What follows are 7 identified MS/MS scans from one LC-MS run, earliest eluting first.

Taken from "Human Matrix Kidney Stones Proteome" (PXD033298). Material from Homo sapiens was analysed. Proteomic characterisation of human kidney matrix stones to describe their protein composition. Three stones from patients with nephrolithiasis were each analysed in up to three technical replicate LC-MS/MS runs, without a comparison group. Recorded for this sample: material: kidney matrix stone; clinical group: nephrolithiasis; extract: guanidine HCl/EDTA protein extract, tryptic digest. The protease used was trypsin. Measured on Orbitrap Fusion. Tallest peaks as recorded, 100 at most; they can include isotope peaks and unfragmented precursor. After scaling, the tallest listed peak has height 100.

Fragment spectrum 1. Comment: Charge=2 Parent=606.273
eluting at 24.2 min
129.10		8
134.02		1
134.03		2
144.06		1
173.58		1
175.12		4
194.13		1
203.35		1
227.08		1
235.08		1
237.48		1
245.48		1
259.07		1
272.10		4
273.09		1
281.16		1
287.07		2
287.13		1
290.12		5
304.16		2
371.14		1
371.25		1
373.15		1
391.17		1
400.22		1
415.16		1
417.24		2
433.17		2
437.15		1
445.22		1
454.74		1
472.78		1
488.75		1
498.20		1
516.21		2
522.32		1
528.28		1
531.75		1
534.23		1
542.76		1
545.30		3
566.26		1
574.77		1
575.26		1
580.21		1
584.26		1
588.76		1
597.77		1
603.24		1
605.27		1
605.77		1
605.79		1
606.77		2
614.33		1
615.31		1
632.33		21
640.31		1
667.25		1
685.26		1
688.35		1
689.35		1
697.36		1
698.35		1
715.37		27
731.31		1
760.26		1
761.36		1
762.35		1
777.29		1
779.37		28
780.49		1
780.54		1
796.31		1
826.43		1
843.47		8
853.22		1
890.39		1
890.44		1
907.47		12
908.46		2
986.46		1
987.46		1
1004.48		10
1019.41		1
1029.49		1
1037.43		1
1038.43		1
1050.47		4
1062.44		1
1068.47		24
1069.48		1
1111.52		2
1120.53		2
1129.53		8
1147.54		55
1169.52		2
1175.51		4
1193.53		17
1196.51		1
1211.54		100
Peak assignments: y(1)+ +R = 175.12, y(2)+ +E = 304.16, y(3)+ +L = 417.24, y(4)+ +Q = 545.30, y(5)+ +S = 632.33, y(6)+ +M[+15.9949] = 779.37, y(7)+ +K = 907.47, y(8)+ +C[+58.0055] = 1068.47, b(1)+ +[+42.0106]-T = 144.06, b(3)+ +C[+58.0055]K = 433.17, b(4)+ +M[+15.9949] = 580.21, b(5)+ +S = 667.25, b(8)+ +QLE = 1037.43, y(3)-NH3+ = 400.22, y(4)-NH3+ = 528.28, y(5)-H2O+ = 614.33, y(5)-NH3+ = 615.31, y(6)-CH4SO+ = 715.37, y(6)-H2O+ = 761.36, y(7)-CH4SO+ = 843.47, y(7)-NH3+ = 890.44, y(8)-CH4SO+ = 1004.48, y(8)-H2O+ = 1050.47, b(2)-H2O+ = 287.07, b(3)-H2O+ = 415.16, b(4)-CH4SO+ = 516.21, b(5)-CH4SO+ = 603.24, b(6)-CH4SO+ = 731.31, b(6)-H2O+ = 777.29, b(8)-H2O+ = 1019.41, precursor+ = 1211.54, internal C[+58.0055]KM[+15.9949] = 437.15, b(8)+ M+1 = 1038.43, y(8)+ M+1 = 1069.48
Possible peptides:
1. [+42.0106]-TC[+58.0055]KM[+15.9949]SQLER - probable
Protein's organism: Homo sapiens
Neutral mass: 1210.531 Da

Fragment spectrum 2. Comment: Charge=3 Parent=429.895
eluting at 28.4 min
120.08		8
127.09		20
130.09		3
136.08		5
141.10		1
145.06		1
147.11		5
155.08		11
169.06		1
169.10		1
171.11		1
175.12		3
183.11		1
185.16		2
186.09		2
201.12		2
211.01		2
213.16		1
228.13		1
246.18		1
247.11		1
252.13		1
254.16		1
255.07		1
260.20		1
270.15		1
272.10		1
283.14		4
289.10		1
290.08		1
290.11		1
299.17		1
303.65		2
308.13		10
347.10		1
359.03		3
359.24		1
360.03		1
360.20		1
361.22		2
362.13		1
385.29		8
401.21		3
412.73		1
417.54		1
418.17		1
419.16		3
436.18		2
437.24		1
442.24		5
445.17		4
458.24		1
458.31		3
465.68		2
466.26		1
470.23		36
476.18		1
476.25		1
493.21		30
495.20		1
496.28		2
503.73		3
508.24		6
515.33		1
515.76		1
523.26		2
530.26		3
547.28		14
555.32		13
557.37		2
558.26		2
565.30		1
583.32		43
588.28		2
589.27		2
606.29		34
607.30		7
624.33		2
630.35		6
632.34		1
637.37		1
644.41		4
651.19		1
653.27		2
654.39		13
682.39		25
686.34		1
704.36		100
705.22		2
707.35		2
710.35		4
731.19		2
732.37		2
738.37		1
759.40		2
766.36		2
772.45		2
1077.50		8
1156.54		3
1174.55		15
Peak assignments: y(1)+ +K = 147.11, y(2)+ +C[+58.0055] = 308.13, y(3)+ +Q = 436.18, y(4)+ +G = 493.21, y(4)++ = 247.11, y(5)+ +I = 606.29, y(5)++ = 303.65, b(2)+ +RP = 254.16, b(4)+ +SE = 470.23, b(5)+ +I = 583.32, b(6)+ +V = 682.39, y(1)-NH3+ = 130.09, y(2)-H2O+ = 290.11, y(3)-H2O+ = 418.17, y(3)-NH3+ = 419.16, y(4)-NH3+ = 476.18, y(5)-NH3+ = 589.27, y(7)-NH3++ = 401.21, a(4)+ = 442.24, a(5)+ = 555.32, a(6)+ = 654.39, internal IGQ = 299.17, internal GQC[+58.0055] = 347.10
Possible peptides:
1. RPSEIVIGQC[+58.0055]K - probable
Protein's organism: Homo sapiens
Neutral mass: 1286.663 Da

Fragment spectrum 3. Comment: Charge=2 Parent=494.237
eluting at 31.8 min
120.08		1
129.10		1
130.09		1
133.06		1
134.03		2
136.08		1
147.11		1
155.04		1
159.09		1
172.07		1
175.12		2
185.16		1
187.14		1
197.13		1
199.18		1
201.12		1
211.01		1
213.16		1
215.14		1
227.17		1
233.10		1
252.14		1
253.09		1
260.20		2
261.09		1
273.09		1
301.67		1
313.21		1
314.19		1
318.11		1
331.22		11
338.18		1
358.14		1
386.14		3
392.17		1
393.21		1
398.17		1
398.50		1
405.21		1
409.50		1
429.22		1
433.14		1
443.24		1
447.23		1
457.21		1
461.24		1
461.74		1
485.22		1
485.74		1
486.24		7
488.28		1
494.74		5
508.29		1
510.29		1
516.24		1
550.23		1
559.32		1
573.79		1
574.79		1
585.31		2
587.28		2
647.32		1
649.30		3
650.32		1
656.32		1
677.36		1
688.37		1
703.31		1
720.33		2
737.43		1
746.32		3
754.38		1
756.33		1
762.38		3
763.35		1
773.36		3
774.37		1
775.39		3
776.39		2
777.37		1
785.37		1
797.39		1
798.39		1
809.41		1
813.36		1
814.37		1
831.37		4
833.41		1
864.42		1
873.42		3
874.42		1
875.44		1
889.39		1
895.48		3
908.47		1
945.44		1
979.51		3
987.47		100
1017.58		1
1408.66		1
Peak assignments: y(1)+ +R = 175.12, y(2)+ +R = 331.22, y(4)++ +GD = 252.14, y(5)++ +V = 301.67, y(6)+ +C[+58.0055] = 763.35, b(3)+ +[-17.0265]-QIC[+58.0055] = 386.14, b(4)+ +V = 485.22, b(7)+ +GDR = 813.36, y(2)-H2O+ = 313.21, y(2)-NH3+ = 314.19, y(3)-NH3+ = 429.22, y(4)-NH3+ = 486.24, y(5)-NH3+ = 585.31, y(6)-NH3+ = 746.32, b(7)-H2O++ = 398.17, a(2)+ = 197.13, a(3)+ = 358.14, a(4)+ = 457.21, precursor+ = 987.47
Possible peptides:
1. [-17.0265]-QIC[+58.0055]VGDRR - probable
Protein's organism: Homo sapiens
Neutral mass: 986.459 Da

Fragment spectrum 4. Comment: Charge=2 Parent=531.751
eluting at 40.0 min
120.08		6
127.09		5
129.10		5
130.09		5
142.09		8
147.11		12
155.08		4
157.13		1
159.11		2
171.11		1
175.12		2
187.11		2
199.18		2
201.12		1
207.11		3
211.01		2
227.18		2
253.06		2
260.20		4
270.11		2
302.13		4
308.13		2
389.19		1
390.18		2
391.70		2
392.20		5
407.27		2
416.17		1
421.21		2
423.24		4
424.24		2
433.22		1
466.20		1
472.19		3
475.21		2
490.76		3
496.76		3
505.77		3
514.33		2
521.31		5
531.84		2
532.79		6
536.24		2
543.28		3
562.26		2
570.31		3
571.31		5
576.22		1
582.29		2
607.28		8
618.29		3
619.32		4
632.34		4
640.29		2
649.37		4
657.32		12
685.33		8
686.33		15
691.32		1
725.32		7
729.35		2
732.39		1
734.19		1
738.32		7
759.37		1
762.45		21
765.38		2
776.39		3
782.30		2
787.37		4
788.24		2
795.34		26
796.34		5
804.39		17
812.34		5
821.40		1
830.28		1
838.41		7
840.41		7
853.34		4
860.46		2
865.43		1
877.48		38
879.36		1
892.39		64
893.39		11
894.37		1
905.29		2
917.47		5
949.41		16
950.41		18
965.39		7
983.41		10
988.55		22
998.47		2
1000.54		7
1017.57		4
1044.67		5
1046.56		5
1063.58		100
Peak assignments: y(1)+ +K = 147.11, y(2)+ +C[+58.0055] = 308.13, y(3)+ +I = 421.21, y(4)+ +D = 536.24, y(5)+ +A = 607.28, y(6)+ +M = 738.32, y(7)+ +G = 795.34, y(8)+ +P = 892.39, y(9)+ +G = 949.41, y(9)++ = 475.21, b(2)+ +LG = 171.11, y(1)-H2O+ = 129.10, y(1)-NH3+ = 130.09, y(9)-H2O++ = 466.20, internal PGMAD = 472.19, y(7)+ M+1 = 796.34, y(8)+ M+1 = 893.39, y(9)+ M+1 = 950.41
Possible peptides:
1. LGPGMADIC[+58.0055]K - probable
Protein's organism: Homo sapiens
Neutral mass: 1061.487 Da

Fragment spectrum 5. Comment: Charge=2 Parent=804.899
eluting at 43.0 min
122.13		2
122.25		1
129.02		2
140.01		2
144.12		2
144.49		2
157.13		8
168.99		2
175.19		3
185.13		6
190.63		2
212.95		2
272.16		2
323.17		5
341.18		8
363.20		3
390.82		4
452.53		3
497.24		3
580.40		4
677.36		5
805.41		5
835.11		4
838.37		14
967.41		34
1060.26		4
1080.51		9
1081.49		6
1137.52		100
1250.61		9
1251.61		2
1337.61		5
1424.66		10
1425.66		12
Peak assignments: y(3)+ +TSR = 363.20, y(6)+ +QSV = 677.36, y(7)+ +C[+58.0055] = 838.37, y(8)+ +E = 967.41, y(9)+ +L = 1080.51, y(10)+ +G = 1137.52, y(11)+ +I = 1250.61, y(13)+ +SS = 1424.66, b(2)+ +AI = 185.13, b(3)+ +S = 272.16, b(4)-H2O+ = 341.18, a(2)+ = 157.13, y(11)+ M+1 = 1251.61, y(13)+ M+1 = 1425.66
Possible peptides:
1. AISSIGLEC[+58.0055]QSVTSR - probable
Protein's organism: Homo sapiens
Neutral mass: 1607.783 Da

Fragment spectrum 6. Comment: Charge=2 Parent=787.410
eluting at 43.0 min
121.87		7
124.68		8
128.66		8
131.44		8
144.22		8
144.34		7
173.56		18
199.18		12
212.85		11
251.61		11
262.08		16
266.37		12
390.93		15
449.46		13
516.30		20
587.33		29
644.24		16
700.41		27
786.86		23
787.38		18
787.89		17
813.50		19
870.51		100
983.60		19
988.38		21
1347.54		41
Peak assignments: y(5)+ = 587.33, y(6)+ +L = 700.41, y(7)+ +L = 813.50, y(8)+ +G = 870.51, y(9)+ +L = 983.60, b(2)+ +NM(ox) = 262.08
Possible peptides:
1. NM(ox)SNQLGLLAVNQR - probable
Protein's organism: Homo sapiens
Neutral mass: 1572.805 Da

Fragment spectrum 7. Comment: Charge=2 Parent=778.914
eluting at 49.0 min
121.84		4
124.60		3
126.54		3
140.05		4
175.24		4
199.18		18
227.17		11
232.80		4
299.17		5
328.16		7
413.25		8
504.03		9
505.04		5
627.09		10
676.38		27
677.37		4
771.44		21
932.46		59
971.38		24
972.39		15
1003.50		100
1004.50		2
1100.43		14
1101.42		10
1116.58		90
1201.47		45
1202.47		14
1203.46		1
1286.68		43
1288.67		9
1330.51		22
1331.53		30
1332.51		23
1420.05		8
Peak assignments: y(8)+ = 771.44, y(9)+ +C[+58.0055] = 932.46, y(10)+ +A = 1003.50, y(11)+ +L = 1116.58, y(13)+ +GL = 1286.68, b(4)+ = 328.16, internal LL-CO = 199.18, internal LL = 227.17, internal QGL = 299.17, y(10)+ M+1 = 1004.50
Possible peptides:
1. AAQGLLAC[+58.0055]GVAQGALR - probable
Protein's organism: Homo sapiens
Neutral mass: 1555.813 Da